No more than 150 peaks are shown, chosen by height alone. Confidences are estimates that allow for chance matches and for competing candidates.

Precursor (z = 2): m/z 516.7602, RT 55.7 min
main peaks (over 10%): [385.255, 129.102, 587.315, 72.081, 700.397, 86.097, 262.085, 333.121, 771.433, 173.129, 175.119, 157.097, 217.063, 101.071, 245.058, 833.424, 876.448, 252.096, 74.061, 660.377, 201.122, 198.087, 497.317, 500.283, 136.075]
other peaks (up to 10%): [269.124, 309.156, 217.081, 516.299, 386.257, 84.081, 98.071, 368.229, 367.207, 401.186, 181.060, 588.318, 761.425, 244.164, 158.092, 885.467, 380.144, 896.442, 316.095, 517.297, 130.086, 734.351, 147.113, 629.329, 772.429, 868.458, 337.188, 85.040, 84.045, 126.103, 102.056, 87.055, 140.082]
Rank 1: M(ox)NALSDPIR - 0.99
Modifications: oxidation on M1
Monoisotopic mass: 1031.5070 Da
Precursor mass error: -1.1 ppm
Matched intensity: 56%
Bonds covered: 7 of 8
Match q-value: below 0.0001
From protein: PDZ domain-containing protein (CHLRE_16g668600v5, A8JB36)
Location: 118-126
Taxon: Chlamydomonas reinhardtii
Observed mass: 1031.506 Da
Matched peaks: 86.097: imm(L/I), 87.055: imm(N), 158.092: y1-NH3, 173.129: int LS-CO, 175.119: y1, 198.087: b2-CH4SO, 201.122: int LS, 245.058: b2-NH3, 262.085: b2, 269.124: b3-CH4SO, 316.095: b3-NH3, 333.121: b3, 368.229: y3-NH3, 385.255: y3, 386.257: y3 M+1, 500.283: y4, 587.315: y5, 588.318: y5 M+1, 700.397: y6, 771.433: y7, 868.458: y8-NH3, 885.467: y8

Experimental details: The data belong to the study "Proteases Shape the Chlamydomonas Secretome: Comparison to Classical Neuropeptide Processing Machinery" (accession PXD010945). Sample organism: Chlamydomonas reinhardtii. Conditions of this sample: material: soluble secretome of mating gametes; extract: SDS-PAGE gel slice, tryptic digest. Proteolytic enzyme: trypsin. MS used: Orbitrap Fusion.